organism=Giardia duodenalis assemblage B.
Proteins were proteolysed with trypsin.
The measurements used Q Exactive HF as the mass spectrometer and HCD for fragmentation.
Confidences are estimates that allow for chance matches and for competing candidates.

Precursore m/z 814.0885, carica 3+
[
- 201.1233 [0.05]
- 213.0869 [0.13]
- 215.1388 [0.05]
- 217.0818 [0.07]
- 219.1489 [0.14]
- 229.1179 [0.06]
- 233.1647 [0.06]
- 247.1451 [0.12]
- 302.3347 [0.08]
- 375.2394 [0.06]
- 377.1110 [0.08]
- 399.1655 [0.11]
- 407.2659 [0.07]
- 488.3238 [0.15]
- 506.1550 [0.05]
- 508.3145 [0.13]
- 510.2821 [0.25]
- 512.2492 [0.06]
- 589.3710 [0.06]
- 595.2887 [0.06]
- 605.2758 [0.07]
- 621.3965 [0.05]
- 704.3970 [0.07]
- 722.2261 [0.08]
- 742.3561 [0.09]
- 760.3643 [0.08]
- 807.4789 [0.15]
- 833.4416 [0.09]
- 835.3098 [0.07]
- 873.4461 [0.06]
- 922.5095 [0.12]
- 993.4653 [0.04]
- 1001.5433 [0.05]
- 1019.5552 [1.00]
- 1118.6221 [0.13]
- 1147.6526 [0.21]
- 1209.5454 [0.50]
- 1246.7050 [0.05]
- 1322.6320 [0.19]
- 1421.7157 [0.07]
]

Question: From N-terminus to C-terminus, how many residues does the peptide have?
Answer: The peptide is 20 residues long.

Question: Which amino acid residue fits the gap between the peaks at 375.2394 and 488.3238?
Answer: A difference of 113.0844 is observed; it matches leucine or isoleucine (L/I), residue mass 113.0841.

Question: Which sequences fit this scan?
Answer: KVFITDEC(cam)TDIVPDWLTFLK
Posterior probability: 99%

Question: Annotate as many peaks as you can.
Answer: 407.2659 is y3 | 508.3145 is y4 | 621.3965 is y5 | 807.4789 is y6 | 922.5095 is y7 | 1019.5552 is y8 | 510.2821 is y8++ | 1118.6221 is y9 | 375.2394 is b3 | 488.3238 is b4 | 589.3710 is b5 | 704.3970 is b6 | 833.4416 is b7 | 993.4653 is b8 | 1209.5454 is b10 | 605.2758 is b10++ | 1322.6320 is b11 | 1001.5433 is y8-H2O | 201.1233 is DI-CO internal | 213.0869 is PD internal | 215.1388 is IT internal | 217.0818 is TD internal | 219.1489 is VF-CO internal | 229.1179 is DI internal | 247.1451 is VF internal | 377.1110 is C(cam)TD internal | 399.1655 is PDW internal | 506.1550 is TDEC(cam) internal | 512.2492 is PDWL internal | 760.3643 is PDWLTF internal

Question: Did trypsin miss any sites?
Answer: Yes; the enzyme missed 1, after K1.

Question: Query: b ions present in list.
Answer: b3, b4, b5, b6, b7, b8, b10 and b11.